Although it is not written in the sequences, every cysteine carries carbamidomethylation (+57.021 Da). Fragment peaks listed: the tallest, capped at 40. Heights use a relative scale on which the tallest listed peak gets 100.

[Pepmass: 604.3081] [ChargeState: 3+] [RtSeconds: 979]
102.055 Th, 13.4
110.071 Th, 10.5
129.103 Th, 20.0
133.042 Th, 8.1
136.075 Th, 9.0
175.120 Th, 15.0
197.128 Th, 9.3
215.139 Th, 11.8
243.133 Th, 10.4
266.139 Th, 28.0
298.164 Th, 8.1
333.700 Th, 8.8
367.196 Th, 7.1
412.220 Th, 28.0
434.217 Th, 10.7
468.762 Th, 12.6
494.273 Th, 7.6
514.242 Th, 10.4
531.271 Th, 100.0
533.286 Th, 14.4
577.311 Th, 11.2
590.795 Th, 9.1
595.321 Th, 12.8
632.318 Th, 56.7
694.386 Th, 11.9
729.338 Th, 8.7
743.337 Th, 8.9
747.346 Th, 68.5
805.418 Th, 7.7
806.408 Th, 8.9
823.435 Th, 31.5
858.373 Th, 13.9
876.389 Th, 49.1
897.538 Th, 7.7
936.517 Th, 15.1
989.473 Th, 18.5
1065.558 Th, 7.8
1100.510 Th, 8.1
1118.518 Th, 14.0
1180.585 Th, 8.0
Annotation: 175.120 y1 | 434.217 y3 | 531.271 y4 | 266.139 y4++ | 632.318 y5 | 747.346 y6 | 876.389 y7 | 989.473 y8 | 1118.518 y9 | 514.242 y4-NH3 | 729.338 y6-H2O | 858.373 y7-H2O | 1100.510 y9-H2O | 577.311 b5-NH3 | 805.418 b7-NH3 | 215.139 internal EL-CO | 243.133 internal EL | 102.055 imm(E) | 110.071 imm(H) | 133.042 imm(C(cam))
Best match: KINHTVELEDTPCVR - 0.99
Modified residues: only the fixed ones | Elemental formula: C76H127N23O26S | Theoretical neutral mass: 1809.9043 Da | Error: -1.0 ppm | Share of listed intensity explained: 66% | Backbone bonds with an ion: 8 of 14 | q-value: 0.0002 | From protein: Large ribosomal subunit protein uL30 (rpmD, Q9KP02) | Residues: 30-44

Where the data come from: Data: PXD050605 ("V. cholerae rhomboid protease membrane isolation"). The sample derives from Vibrio cholerae O1 biovar El Tor str. N16961. Sample conditions: strain: N16961; material: membrane fraction; fraction: gel band 10. Digestion enzyme: trypsin. Instrument used: Orbitrap Fusion Lumos.